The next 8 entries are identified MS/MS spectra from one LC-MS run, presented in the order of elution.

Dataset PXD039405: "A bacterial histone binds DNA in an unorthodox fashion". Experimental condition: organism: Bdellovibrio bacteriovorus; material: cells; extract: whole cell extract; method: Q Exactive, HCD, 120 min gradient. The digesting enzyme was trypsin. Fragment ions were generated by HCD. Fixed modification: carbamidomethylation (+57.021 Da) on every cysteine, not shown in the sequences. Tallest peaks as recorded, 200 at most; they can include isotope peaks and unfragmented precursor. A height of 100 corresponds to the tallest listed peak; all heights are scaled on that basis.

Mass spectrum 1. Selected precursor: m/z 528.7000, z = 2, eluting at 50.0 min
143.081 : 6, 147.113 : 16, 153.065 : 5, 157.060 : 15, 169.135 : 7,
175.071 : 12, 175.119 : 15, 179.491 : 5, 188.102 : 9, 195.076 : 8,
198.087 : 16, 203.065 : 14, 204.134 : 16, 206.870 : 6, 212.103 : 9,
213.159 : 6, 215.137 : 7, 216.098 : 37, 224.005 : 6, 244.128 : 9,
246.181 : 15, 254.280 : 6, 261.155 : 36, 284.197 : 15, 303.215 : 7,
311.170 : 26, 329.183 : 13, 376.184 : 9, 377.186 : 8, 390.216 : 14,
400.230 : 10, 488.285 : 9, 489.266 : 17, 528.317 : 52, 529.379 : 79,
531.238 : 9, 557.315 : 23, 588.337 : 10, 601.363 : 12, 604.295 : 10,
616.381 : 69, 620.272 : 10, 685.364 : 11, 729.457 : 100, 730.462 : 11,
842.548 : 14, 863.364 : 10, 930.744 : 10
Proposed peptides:
1. SDSM[Oxidation]DDWGK: probable, 90%
Modified residues: oxidation on M4 | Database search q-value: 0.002
Peak identities: 147.113 = y1, 175.071 = a2, 203.065 = b2, 204.134 = y2, 390.216 = y3, 620.272 = y5
Probable second peptide in the scan: KGTDEM[Oxidation]ANMVIDNK (3+), giving 261.155 = y2, 376.184 = y3, 489.266 = y4, 531.238 = b5, 588.337 = y5

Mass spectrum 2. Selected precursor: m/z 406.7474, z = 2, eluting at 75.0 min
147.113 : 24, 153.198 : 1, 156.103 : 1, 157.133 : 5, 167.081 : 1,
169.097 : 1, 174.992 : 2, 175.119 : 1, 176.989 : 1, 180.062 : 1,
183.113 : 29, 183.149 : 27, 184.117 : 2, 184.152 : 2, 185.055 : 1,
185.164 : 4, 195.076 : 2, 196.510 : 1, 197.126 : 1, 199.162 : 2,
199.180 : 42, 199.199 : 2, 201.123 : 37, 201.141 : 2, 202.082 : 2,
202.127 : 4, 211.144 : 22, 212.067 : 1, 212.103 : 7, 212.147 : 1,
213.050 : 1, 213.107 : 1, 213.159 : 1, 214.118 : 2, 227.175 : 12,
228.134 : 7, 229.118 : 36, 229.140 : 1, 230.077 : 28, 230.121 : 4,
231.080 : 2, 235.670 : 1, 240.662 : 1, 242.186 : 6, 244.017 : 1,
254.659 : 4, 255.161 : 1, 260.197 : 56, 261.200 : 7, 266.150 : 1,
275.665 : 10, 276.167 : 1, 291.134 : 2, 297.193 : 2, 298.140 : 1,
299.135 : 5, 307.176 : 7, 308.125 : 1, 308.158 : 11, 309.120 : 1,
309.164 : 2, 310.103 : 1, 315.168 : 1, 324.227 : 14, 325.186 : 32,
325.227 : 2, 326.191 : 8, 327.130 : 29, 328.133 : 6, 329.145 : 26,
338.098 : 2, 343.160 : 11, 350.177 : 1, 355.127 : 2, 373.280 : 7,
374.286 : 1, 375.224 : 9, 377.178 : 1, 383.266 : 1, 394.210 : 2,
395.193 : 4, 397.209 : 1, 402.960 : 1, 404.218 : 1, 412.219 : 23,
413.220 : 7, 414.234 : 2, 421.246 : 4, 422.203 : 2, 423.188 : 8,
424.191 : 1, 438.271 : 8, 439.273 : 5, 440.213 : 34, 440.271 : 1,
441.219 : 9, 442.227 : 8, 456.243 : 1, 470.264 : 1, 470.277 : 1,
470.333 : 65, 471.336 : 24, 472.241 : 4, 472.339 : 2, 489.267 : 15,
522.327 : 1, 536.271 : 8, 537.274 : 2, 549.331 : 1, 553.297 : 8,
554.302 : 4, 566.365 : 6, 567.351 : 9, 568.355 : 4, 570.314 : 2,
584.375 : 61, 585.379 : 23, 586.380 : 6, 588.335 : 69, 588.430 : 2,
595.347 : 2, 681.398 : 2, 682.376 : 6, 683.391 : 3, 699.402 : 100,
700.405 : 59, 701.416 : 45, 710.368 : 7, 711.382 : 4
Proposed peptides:
1. LDNPILK: secure, 99%
Modified residues: none | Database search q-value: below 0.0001
Peak identities: 147.113 = y1, 183.149 = internal-PI-CO, 184.152 = internal-PI-CO 13C, 199.180 = internal-IL-CO, 201.123 = a2, 202.082 = internal-DN-CO, 202.127 = a2 13C, 211.144 = internal-PI, 212.103 = internal-NP, 212.147 = internal-PI 13C, 213.107 = internal-NP 13C, 227.175 = internal-IL, 229.118 = b2, 230.077 = internal-DN, 230.121 = b2 13C, 231.080 = internal-DN 13C, 235.670 = y4²⁺, 242.186 = y2-H2O, 260.197 = y2, 261.200 = y2 13C, 315.168 = a3, 324.227 = internal-PIL, 325.186 = internal-NPI, 326.191 = internal-NPI 13C, 327.130 = internal-DNP, 328.133 = internal-DNP 13C, 343.160 = b3, 373.280 = y3, 374.286 = y3 13C, 412.219 = a4, 413.220 = a4 13C, 422.203 = b4-H2O, 423.188 = b4-NH3, 424.191 = b4-NH3 13C, 438.271 = internal-NPIL, 440.213 = b4, 441.219 = b4 13C, 470.333 = y4, 471.336 = y4 13C, 472.339 = y4 13C2, 536.271 = b5-NH3, 537.274 = b5-NH3 13C, 553.297 = b5, 554.302 = b5 13C, 567.351 = y5-NH3, 568.355 = y5-NH3 13C, 584.375 = y5, 585.379 = y5 13C, 586.380 = y5 13C2, 681.398 = y6-H2O, 682.376 = y6-NH3, 699.402 = y6, 700.405 = y6 13C

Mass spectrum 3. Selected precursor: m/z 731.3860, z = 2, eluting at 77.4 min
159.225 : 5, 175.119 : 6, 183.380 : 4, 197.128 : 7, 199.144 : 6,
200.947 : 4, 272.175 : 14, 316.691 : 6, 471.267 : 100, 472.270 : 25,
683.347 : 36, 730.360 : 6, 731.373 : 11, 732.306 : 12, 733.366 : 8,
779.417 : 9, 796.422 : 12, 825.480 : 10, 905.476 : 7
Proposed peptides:
1. WIQTHIPDPAQR: probable, 90%
Modified residues: none | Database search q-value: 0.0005
Peak identities: 175.119 = y1, 272.175 = a2, 471.267 = y4, 472.270 = y4 13C, 683.347 = y6, 779.417 = b6

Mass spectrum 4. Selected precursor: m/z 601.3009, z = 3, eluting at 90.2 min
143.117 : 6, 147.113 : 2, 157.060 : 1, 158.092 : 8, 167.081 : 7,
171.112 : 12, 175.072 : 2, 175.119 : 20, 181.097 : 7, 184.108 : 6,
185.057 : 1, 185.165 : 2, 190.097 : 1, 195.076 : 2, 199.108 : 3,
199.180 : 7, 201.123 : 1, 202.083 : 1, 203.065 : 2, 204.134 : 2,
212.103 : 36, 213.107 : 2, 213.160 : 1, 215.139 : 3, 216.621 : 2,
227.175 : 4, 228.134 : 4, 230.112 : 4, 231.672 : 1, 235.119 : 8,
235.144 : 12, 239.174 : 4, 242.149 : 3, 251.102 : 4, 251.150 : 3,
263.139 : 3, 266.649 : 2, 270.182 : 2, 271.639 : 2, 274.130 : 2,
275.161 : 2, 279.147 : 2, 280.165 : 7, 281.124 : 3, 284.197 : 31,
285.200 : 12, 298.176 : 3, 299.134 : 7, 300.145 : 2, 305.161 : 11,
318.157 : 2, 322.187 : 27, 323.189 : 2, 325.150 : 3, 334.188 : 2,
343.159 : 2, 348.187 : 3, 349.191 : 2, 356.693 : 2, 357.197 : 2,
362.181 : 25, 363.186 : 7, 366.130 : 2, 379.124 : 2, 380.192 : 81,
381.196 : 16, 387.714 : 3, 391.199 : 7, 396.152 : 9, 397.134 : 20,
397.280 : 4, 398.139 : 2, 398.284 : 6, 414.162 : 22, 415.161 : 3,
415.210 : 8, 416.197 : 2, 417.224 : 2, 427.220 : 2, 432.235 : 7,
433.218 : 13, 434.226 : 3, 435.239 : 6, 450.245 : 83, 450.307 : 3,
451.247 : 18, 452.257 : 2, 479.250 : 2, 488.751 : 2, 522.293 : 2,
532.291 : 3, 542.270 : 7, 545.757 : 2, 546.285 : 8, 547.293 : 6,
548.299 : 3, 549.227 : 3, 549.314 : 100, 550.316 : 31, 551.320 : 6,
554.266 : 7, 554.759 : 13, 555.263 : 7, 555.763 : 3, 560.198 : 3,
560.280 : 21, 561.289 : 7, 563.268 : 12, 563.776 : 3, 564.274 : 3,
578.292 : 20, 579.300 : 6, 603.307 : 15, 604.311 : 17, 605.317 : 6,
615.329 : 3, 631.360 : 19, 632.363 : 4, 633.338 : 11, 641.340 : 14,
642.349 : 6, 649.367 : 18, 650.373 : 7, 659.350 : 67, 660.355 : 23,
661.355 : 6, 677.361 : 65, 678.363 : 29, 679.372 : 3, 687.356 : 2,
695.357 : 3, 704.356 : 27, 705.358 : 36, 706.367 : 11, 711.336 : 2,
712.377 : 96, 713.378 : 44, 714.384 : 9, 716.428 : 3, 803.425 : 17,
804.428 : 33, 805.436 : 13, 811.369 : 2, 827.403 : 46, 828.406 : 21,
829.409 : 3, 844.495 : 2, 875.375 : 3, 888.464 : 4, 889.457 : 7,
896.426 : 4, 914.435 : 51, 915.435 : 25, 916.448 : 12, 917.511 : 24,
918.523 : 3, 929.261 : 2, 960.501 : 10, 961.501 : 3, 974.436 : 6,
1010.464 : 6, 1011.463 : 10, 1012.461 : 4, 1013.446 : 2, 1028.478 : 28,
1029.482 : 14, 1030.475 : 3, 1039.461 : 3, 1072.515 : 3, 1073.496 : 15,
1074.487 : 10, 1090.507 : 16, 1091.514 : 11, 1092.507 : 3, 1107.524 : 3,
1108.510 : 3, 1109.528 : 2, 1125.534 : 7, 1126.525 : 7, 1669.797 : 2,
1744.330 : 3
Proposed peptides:
1. ELHPTVPNSDYVQFR: secure, 99%
Modified residues: none | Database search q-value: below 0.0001
Peak identities: 158.092 = y1-NH3, 171.112 = internal-PT-CO, 175.072 = internal-SD-CO, 175.119 = y1, 181.097 = internal-PT-H2O, 184.108 = internal-PN-CO, 185.057 = internal-SD-H2O, 199.108 = internal-PT, 201.123 = internal-TV, 202.083 = internal-NS, 203.065 = internal-SD, 212.103 = internal-PN, 213.107 = internal-PN 13C, 215.139 = a2, 228.134 = internal-VQ, 235.119 = internal-HP, 235.144 = internal-YV-CO, 251.150 = internal-LH, 263.139 = internal-YV, 266.649 = y4-NH3²⁺, 275.161 = y4²⁺, 280.165 = internal-PTV-H2O, 281.124 = internal-PNS-H2O, 298.176 = internal-PTV, 299.134 = internal-PNS, 305.161 = y2-NH3, 322.187 = y2, 323.189 = y2 13C, 356.693 = y5²⁺, 357.197 = y5²⁺ 13C, 362.181 = b3-H2O, 363.186 = b3-H2O 13C, 366.130 = internal-SDY, 380.192 = b3, 381.196 = b3 13C, 387.714 = b7²⁺, 391.199 = internal-YVQ, 414.162 = internal-PNSD, 432.235 = y3-H2O, 433.218 = y3-NH3, 434.226 = y3-NH3 13C, 450.245 = y3, 451.247 = y3 13C, 532.291 = y4-NH3, 545.757 = b10²⁺, 549.314 = y4, 550.316 = y4 13C, 551.320 = y4 13C2, 554.266 = y9-H2O²⁺, 554.759 = y9-NH3²⁺, 555.263 = y9-NH3²⁺ 13C, 555.763 = y9-NH3²⁺ 13C2, 560.280 = b5-H2O, 561.289 = b5-H2O 13C, 563.268 = y9²⁺, 578.292 = b5, 579.300 = b5 13C, 649.367 = a6, 650.373 = a6 13C, 659.350 = b6-H2O, 660.355 = b6-H2O 13C, 661.355 = b6-H2O 13C2, 677.361 = b6, 678.363 = b6 13C, 679.372 = b6 13C2, 695.357 = y5-NH3, 712.377 = y5, 713.378 = y5 13C, 714.384 = y5 13C2, 827.403 = y6, 828.406 = y6 13C, 829.409 = y6 13C2, 888.464 = b8, 896.426 = y7-H2O, 914.435 = y7, 915.435 = y7 13C, 1010.464 = y8-H2O, 1028.478 = y8, 1029.482 = y8 13C, 1073.496 = b10-NH3, 1090.507 = b10, 1091.514 = b10 13C, 1107.524 = y9-H2O, 1108.510 = y9-NH3, 1125.534 = y9

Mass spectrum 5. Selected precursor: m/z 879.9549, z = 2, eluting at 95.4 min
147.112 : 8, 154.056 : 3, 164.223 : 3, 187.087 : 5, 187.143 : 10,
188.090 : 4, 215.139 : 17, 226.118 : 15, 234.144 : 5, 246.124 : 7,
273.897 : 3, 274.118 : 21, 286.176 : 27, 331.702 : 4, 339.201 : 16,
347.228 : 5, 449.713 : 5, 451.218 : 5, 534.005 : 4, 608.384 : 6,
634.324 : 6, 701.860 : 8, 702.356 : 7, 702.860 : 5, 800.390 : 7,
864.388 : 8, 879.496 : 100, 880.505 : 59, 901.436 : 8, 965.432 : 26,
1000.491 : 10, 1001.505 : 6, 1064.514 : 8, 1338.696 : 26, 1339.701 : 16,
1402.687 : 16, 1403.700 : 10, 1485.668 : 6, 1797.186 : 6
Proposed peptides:
1. TLAAPQLVTGQVEEM[Oxidation]R: probable, 90%
Modified residues: oxidation on M15 | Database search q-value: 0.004
Peak identities: 187.143 = a2, 215.139 = b2, 226.118 = internal-PQ, 286.176 = b3, 339.201 = b4-H2O, 701.860 = y12²⁺, 702.356 = y12²⁺ 13C, 702.860 = y12²⁺ 13C2, 800.390 = y7-CH4SO, 864.388 = y7, 901.436 = y8-CH4SO, 965.432 = y8, 1064.514 = y9, 1338.696 = y12-CH4SO, 1339.701 = y12-CH4SO 13C, 1402.687 = y12, 1403.700 = y12 13C

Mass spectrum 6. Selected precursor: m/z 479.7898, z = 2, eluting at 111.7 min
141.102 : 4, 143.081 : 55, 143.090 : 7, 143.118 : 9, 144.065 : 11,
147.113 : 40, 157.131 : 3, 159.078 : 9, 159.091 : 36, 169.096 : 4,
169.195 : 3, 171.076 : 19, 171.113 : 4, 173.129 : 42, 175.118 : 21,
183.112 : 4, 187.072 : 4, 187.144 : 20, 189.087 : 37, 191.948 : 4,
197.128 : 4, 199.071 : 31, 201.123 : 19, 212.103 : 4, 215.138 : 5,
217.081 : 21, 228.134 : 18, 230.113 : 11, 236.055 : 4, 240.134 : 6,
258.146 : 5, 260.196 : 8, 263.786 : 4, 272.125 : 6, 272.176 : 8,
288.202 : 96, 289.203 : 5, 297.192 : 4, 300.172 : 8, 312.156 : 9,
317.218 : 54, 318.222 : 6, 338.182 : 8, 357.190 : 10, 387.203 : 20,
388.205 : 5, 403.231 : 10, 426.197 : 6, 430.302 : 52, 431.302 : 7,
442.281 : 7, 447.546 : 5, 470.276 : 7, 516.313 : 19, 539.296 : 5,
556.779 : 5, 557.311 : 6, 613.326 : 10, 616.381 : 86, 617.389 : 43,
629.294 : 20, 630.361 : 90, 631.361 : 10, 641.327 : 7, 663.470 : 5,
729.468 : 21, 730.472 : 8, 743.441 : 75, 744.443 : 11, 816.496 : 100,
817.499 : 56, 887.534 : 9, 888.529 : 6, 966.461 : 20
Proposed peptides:
1. AASLWLGLK: secure, 99%
Modified residues: none | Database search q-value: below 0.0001
Peak identities: 143.081 = b2, 147.113 = y1, 159.091 = imm. W, 212.103 = b3-H2O, 230.113 = b3, 260.196 = y2, 317.218 = y3, 318.222 = y3 13C, 357.190 = internal-WLG, 387.203 = internal-SLW, 388.205 = internal-SLW 13C, 430.302 = y4, 431.302 = y4 13C, 470.276 = internal-LWLG, 616.381 = y5, 617.389 = y5 13C, 729.468 = y6, 730.472 = y6 13C, 816.496 = y7, 817.499 = y7 13C, 887.534 = y8

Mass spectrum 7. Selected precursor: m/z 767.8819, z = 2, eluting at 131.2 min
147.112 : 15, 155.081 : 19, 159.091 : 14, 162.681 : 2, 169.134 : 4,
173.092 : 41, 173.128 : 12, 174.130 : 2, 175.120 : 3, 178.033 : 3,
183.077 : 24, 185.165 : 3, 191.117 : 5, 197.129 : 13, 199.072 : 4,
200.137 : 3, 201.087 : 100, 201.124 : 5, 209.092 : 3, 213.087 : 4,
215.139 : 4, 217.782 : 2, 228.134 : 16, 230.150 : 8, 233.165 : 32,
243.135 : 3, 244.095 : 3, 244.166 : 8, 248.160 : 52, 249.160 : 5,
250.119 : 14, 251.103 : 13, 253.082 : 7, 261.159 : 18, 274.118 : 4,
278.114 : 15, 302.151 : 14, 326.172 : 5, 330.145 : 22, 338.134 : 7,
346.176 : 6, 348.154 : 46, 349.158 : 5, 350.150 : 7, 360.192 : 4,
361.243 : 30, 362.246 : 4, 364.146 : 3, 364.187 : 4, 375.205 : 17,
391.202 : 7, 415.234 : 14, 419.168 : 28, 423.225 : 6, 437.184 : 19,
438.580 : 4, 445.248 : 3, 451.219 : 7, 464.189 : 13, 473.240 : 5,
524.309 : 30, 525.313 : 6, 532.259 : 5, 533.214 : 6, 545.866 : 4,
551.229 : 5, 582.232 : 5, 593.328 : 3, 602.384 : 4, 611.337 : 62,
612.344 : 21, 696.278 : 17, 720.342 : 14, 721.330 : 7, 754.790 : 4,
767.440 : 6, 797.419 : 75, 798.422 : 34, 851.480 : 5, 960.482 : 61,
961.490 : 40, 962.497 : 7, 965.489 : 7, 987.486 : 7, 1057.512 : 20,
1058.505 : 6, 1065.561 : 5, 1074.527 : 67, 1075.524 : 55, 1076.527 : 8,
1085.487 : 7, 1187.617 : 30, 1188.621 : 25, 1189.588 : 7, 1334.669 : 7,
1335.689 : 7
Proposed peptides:
1. EAFLNYWSYITK: secure, 99%
Modified residues: none | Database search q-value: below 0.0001
Peak identities: 147.112 = y1, 159.091 = imm. W, 173.092 = a2, 183.077 = b2-H2O, 197.129 = internal-IT-H2O, 200.137 = internal-LN-CO, 201.087 = b2, 215.139 = internal-IT, 228.134 = internal-LN, 230.150 = y2-H2O, 233.165 = internal-FL-CO, 248.160 = y2, 250.119 = internal-NY-CO, 251.103 = internal-SY, 261.159 = internal-FL, 274.118 = internal-WS, 278.114 = internal-NY, 330.145 = b3-H2O, 346.176 = internal-SYI-H2O, 348.154 = b3, 349.158 = b3 13C, 350.150 = internal-YW, 361.243 = y3, 362.246 = y3 13C, 364.187 = internal-SYI, 375.205 = internal-FLN, 419.168 = internal-YWS-H2O, 437.184 = internal-YWS, 464.189 = internal-NYW, 524.309 = y4, 525.313 = y4 13C, 551.229 = internal-NYWS, 593.328 = y5-H2O, 611.337 = y5, 612.344 = y5 13C, 720.342 = b6-H2O, 721.330 = b6-NH3, 797.419 = y6, 798.422 = y6 13C, 960.482 = y7, 961.490 = y7 13C, 962.497 = y7 13C2, 1057.512 = y8-NH3, 1074.527 = y8, 1075.524 = y8 13C, 1076.527 = y8 13C2, 1187.617 = y9, 1188.621 = y9 13C, 1334.669 = y10

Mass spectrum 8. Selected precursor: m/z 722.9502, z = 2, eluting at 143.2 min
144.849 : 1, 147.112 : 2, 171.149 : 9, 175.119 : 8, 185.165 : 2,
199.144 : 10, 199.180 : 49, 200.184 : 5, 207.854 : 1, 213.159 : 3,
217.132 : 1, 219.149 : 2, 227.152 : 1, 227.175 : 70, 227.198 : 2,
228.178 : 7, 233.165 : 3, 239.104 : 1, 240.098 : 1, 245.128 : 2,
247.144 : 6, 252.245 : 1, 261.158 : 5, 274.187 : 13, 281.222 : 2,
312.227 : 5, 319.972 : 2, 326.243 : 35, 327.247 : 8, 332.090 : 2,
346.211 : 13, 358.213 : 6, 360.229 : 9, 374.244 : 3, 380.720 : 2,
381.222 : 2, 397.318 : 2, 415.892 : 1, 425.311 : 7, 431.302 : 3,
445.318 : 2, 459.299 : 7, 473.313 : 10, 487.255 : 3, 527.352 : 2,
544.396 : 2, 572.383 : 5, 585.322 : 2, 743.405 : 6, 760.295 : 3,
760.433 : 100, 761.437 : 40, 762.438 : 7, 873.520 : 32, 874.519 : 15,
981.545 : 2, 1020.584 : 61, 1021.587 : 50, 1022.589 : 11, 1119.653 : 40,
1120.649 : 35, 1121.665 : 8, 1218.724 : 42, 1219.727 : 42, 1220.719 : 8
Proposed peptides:
1. IIVVFLPFLEVR: secure, 99%
Modified residues: none | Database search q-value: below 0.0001
Peak identities: 171.149 = internal-VV-CO, 175.119 = y1, 185.165 = internal-IV-CO, 199.144 = internal-VV, 199.180 = a2, 200.184 = a2 13C, 213.159 = internal-IV, 217.132 = internal-PF-CO, 219.149 = internal-VF-CO, 227.175 = b2, 228.178 = b2 13C, 233.165 = internal-FL-CO, 245.128 = internal-PF, 247.144 = internal-VF, 261.158 = internal-FL, 274.187 = y2, 312.227 = internal-IVV, 326.243 = b3, 327.247 = b3 13C, 346.211 = internal-VVF, 358.213 = internal-FLP, 360.229 = internal-VFL, 380.720 = y6²⁺, 381.222 = y6²⁺ 13C, 397.318 = a4, 425.311 = b4, 459.299 = internal-IVVF, 487.255 = internal-PFLE, 572.383 = b5, 743.405 = y6-NH3, 760.433 = y6, 761.437 = y6 13C, 762.438 = y6 13C2, 873.520 = y7, 874.519 = y7 13C, 1020.584 = y8, 1021.587 = y8 13C, 1022.589 = y8 13C2, 1119.653 = y9, 1120.649 = y9 13C, 1218.724 = y10, 1219.727 = y10 13C